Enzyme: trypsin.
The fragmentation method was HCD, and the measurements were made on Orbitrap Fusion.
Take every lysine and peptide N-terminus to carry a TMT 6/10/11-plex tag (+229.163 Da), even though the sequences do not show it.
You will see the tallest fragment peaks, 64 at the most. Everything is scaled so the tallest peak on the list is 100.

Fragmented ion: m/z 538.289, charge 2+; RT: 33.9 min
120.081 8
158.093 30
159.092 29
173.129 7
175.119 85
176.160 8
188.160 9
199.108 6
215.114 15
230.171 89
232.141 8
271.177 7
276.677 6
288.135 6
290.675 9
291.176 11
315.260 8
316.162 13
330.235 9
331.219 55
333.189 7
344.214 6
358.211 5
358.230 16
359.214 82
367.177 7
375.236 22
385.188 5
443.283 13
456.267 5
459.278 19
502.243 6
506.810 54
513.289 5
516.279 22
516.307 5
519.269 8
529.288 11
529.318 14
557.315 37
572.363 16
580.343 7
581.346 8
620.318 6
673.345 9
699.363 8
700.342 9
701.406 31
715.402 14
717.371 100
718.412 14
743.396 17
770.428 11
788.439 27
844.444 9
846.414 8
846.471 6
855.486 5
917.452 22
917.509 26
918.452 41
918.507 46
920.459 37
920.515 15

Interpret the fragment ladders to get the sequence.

Since the precursor at m/z 538.289 has charge 2+, its neutral mass is 1074.563 Da.

y ladder (C-terminus first), start = water + proton (19.018):
y1 175.119: +156.101 = R
y2 232.141: +57.022 = G
y3 333.189: +101.048 = T
y4 519.269: +186.080 = W
y5 620.318: +101.049 = T
y6 717.371: +97.053 = P
From the last y ion up to MH+: 358.20 = E with the terminal +229.16

The b ladder begins at 1.007 (a proton) and is read from the N-terminus:
b1 359.214: +358.207 = E with the terminal +229.16
b2 456.267: +97.053 = P
b3 557.315: +101.048 = T
b4 743.396: +186.081 = W
b5 844.444: +101.048 = T
Between the last b ion and the whole peptide (MH+ - H2O): 213.12 = a gap consistent with G + R, or N + V

EPTWTGR matches; calculated mass 1074.566 Da.

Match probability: 99%
What each peak is: 175.119 -> y1 | 232.141 -> y2 | 333.189 -> y3 | 519.269 -> y4 | 620.318 -> y5 | 717.371 -> y6 | 359.214 -> b1 | 456.267 -> b2 | 557.315 -> b3 | 743.396 -> b4 | 844.444 -> b5 | 158.093 -> y1-NH3 | 215.114 -> y2-NH3 | 316.162 -> y3-NH3 | 502.243 -> y4-NH3 | 699.363 -> y6-H2O | 700.342 -> y6-NH3 | 331.219 -> a1 | 529.318 -> a3 | 715.402 -> a4 | 529.288 -> parent-H2O 2+ | 199.108 -> internal-PT | 288.135 -> internal-TW | 367.177 -> internal-PTW-H2O | 385.188 -> internal-PTW | 159.092 -> imm. W | 230.171 -> tag ion